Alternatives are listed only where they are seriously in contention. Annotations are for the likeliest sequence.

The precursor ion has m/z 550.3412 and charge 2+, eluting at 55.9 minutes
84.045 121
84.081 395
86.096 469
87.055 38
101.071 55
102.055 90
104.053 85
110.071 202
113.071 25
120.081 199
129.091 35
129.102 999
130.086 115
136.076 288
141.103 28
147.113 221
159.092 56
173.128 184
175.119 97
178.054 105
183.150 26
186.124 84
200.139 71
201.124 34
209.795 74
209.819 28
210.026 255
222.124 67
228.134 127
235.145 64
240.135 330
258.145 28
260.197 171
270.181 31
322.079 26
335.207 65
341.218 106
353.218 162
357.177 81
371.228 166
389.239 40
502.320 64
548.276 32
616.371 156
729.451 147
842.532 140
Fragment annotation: 147.113 -> y1+ +K, 260.197 -> y2+ +L, 389.239 -> y3+ +E, 502.320 -> y4+ +I, 616.371 -> y5+ +N, 729.451 -> y6+ +I, 842.532 -> y7+ +L, 258.145 -> b2+ +EK, 371.228 -> b3+ +L, 129.102 -> y1-H2O+, 130.086 -> y1-NH3+, 240.135 -> b2-H2O+, 353.218 -> b3-H2O+, 102.055 -> a1+, 341.218 -> int(LIN), 357.177 -> int(NIE), 84.045 -> imm(E-H2O), 84.081 -> imm(K-NH3), 86.096 -> imm(L/I), 87.055 -> imm(N)
Interpretation: EKLINIELK, very strong, 99%
Molecular formula: C50H90N12O15 | Share of listed intensity explained: 63% | Backbone bonds with an ion: 7 of 8 | From protein: 60S ribosomal protein L7a (BN1205_073140, B9PKF7) | Protein's organism: Toxoplasma gondii | Observed mass: 1098.668 Da | Order not fixed by the main ion series: E1-K2

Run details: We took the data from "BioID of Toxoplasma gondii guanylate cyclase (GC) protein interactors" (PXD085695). Sampled organism(s): Toxoplasma gondii RH. The sample: strain: RH; material: tachyzoites (purified from human foreskin fibroblasts); treatment: biotin 160 µM; time: 18 h; medium: D10 medium on human foreskin fibroblasts; extract: streptavidin pull-down of biotinylated proteins, on-bead trypsin digest. The digest was prepared with trypsin. Source instrument: Q Exactive.